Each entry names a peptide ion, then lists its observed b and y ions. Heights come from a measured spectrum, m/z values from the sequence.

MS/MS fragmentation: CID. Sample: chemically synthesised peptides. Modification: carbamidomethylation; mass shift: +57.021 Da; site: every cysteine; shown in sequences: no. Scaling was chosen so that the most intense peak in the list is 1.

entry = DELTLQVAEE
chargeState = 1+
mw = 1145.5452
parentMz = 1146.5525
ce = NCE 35
m/z	интенсивность	отнесение
459.209	0.02	b4
572.293	0.03	b5
575.267	0.09	y5
688.351	0.04	y6
700.351	0.15	b6
789.399	0.04	y7
799.420	0.74	b7
870.457	0.44	b8
902.483	0.10	y8
999.499	1.00	b9
1031.526	0.02	y9
//

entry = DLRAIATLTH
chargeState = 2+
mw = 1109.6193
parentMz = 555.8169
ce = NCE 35
m/z	интенсивность	отнесение
156.077	0.01	y1
229.118	0.03	b2
257.124	0.11	y2
328.192	0.04	y6++
370.208	0.07	y3
371.216	0.04	b7++
385.219	0.03	b3
427.758	0.03	b8++
441.761	0.36	y8++
456.257	0.03	b4
471.256	0.06	y4
478.282	0.08	b9++
498.303	1.00	y9++
542.293	0.10	y5
569.341	0.06	b5
640.378	0.07	b6
655.377	0.03	y6
726.414	0.04	y7
741.425	0.07	b7
854.509	0.20	b8
882.516	0.04	y8
955.557	0.42	b9
995.600	0.02	y9
//

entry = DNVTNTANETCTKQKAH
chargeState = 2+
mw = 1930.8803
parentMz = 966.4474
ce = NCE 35
m/z	интенсивность	отнесение
329.146	0.05	b3
355.209	0.07	y3
430.193	0.03	b4
483.267	0.06	y4
544.236	0.01	b5
611.362	0.07	y5
645.284	0.08	b6
694.833	0.06	y12++
712.410	0.08	y6
716.321	0.03	b7
725.317	0.09	b13++
751.854	0.10	y13++
789.347	0.02	b14++
802.378	0.30	y14++
830.364	0.05	b8
851.912	0.11	y15++
853.394	0.09	b15++
872.441	0.15	y7
888.913	0.85	b16++
908.934	1.00	y16++
973.488	0.13	y8
1060.454	0.02	b10
1102.531	0.12	y9
1216.574	0.25	y10
1220.485	0.05	b11
1287.611	0.24	y11
1321.532	0.01	b12
1388.659	0.17	y12
1449.627	0.07	b13
1502.702	0.11	y13
1577.686	0.10	b14
1603.749	0.06	y14
1705.781	0.13	b15
1776.818	0.12	b16
//

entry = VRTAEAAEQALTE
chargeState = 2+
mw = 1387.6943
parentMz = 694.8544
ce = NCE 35
m/z	интенсивность	отнесение
249.108	0.20	y2
256.177	0.02	b2
357.224	0.03	b3
362.192	0.06	y3
414.714	0.02	b8++
428.262	0.03	b4
433.229	0.06	y4
478.743	0.05	b9++
514.262	0.22	b10++
557.304	0.26	b5
561.288	0.13	y5
570.804	0.21	b11++
621.328	1.00	b12++
628.341	0.11	b6
645.320	0.01	y12++
699.378	0.07	b7
761.368	0.03	y7
828.421	0.18	b8
832.405	0.04	y8
956.480	0.20	b9
961.447	0.02	y9
1027.517	0.28	b10
1133.532	0.02	y11
1140.601	0.73	b11
1241.648	0.03	b12
//

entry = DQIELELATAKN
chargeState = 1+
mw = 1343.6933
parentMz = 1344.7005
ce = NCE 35
m/z	интенсивность	отнесение
433.241	0.05	y4
486.219	0.14	b4
504.278	0.15	y5
599.304	0.22	b5
617.362	0.24	y6
728.346	0.54	b6
746.404	0.15	y7
841.430	0.74	b7
859.488	0.23	y8
912.467	1.00	b8
988.531	0.14	y9
1013.515	0.51	b9
1084.552	0.30	b10
1101.615	0.09	y10
1212.647	0.35	b11
1229.674	0.53	y11
//

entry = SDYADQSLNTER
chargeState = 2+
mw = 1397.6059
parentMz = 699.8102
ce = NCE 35
m/z	интенсивность	отнесение
304.162	0.09	y2
366.130	0.30	b3
405.209	0.38	y3
437.167	0.26	b4
481.731	0.02	y8++
519.252	0.87	y4
552.194	0.32	b5
598.781	1.00	y10++
632.336	0.38	y5
656.294	0.02	y11++
680.252	0.47	b6
719.368	0.94	y6
767.284	0.23	b7
847.427	0.53	y7
880.368	0.38	b8
962.454	0.81	y8
994.411	0.21	b9
1033.491	0.47	y9
1095.459	0.11	b10
1196.554	0.04	y10
1224.501	0.11	b11
//

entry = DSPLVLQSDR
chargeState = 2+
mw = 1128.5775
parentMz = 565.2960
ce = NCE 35
m/z	интенсивность	отнесение
175.119	0.01	y1
290.146	0.04	y2
377.178	0.12	y3
413.203	0.08	b4
464.267	1.00	y8++
505.237	0.18	y4
507.783	0.02	y9++
512.271	0.29	b5
618.321	0.47	y5
625.356	0.12	b6
717.389	0.13	y6
753.414	0.07	b7
830.473	0.02	y7
840.446	0.04	b8
927.526	0.05	y8
955.473	0.01	b9
//

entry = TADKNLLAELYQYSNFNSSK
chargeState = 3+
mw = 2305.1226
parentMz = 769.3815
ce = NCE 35
m/z	интенсивность	отнесение
234.145	0.05	y2
321.177	0.13	y3
414.235	0.02	b8++
416.214	0.01	b4
435.220	0.32	y4
473.717	0.02	y8++
478.756	0.24	b9++
535.298	0.54	b10++
537.746	0.14	y9++
582.288	0.27	y5
616.830	0.36	b11++
619.278	0.28	y10++
643.341	0.12	b6
675.820	0.16	y11++
680.859	0.93	b12++
696.331	0.51	y6
740.341	0.17	y12++
756.425	0.24	b7
762.391	0.12	b13++
783.363	0.96	y7
805.907	0.43	b14++
827.462	0.21	b8
832.402	0.04	y14++
862.928	0.28	b15++
888.944	0.02	y15++
936.462	0.66	b16++
946.427	1.00	y8
956.505	0.38	b9
993.484	0.72	b17++
1037.000	0.45	b18++
1067.526	0.05	y18++
1069.589	0.48	b10
1074.485	0.54	y9
1080.516	0.19	b19++
1232.652	0.13	b11
1237.548	0.32	y10
1360.711	0.03	b12
1550.712	0.02	y13
//

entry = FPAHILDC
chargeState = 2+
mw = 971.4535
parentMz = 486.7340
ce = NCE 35
m/z	интенсивность	отнесение
179.048	0.62	y1
227.116	0.11	b4++
245.128	0.09	b2
294.075	0.90	y2
316.166	0.03	b3
329.155	0.02	y5++
340.200	0.25	b6++
364.673	0.08	y6++
397.713	0.20	b7++
407.159	0.36	y3
413.200	0.39	y7++
453.224	0.11	b4
520.244	0.09	y4
566.309	0.36	b5
657.302	0.05	y5
679.393	1.00	b6
728.340	0.23	y6
794.420	1.00	b7
825.392	0.16	y7
//